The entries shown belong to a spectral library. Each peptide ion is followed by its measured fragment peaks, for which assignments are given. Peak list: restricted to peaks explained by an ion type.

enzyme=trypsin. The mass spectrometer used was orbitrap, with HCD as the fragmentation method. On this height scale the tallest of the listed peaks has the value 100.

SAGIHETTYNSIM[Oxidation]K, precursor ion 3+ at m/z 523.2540
102.055 11 imm(E)
110.072 52 imm(H)
129.103 43 y1-H2O+
130.087 15 y1-NH3+
131.082 85 a2+
136.076 100 imm(Y)
147.113 27 y1+
159.077 27 b2+
173.129 6 internal SI-CO
201.124 13 internal SI
202.083 8 internal NS
230.151 18 y2-CH4SO+
267.110 13 internal HE
294.149 36 y2+
308.173 17 internal GIH
407.234 7 y3+
430.268 9 y4-CH4SO+
437.218 16 internal GIHE
466.242 9 b5+
494.268 9 y4+
544.311 11 y5-CH4SO+
595.286 11 b6+
608.309 11 y5+
696.336 7 b7+
707.378 5 y6-CH4SO+
779.371 8 b8-H2O+
797.382 6 b8+
Estimated confidence: secure

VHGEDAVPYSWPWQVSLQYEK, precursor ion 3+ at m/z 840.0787
101.071 8 imm(Q)
110.072 9 imm(H)
129.102 12 y1-H2O+
136.076 16 imm(Y)
147.113 9 y1+
159.092 100 imm(W)
201.124 4 internal SL
228.135 5 internal QV
233.129 11 internal PY-CO
237.135 13 b2+
242.152 5 internal LQ
261.124 9 internal PY
276.156 5 y2+
284.140 35 y4++
315.146 9 internal WQ
329.183 7 internal SLQ
330.145 12 internal PYS-H2O
348.158 13 internal PYS
412.199 49 internal PWQ
439.220 10 y3+
511.267 15 internal PWQV
567.280 7 y4+
581.269 10 a6+
598.299 6 internal PWQVS
609.264 46 b6+
639.333 5 y10++
680.343 14 a7+
708.333 69 b7+
767.396 17 y6+
866.464 13 y7+
977.498 7 y8-NH3+
994.523 12 y8+
1037.468 8 b10-H2O+
1055.481 8 b10+
1180.605 10 y9+
1277.656 17 y10+
Estimated confidence: secure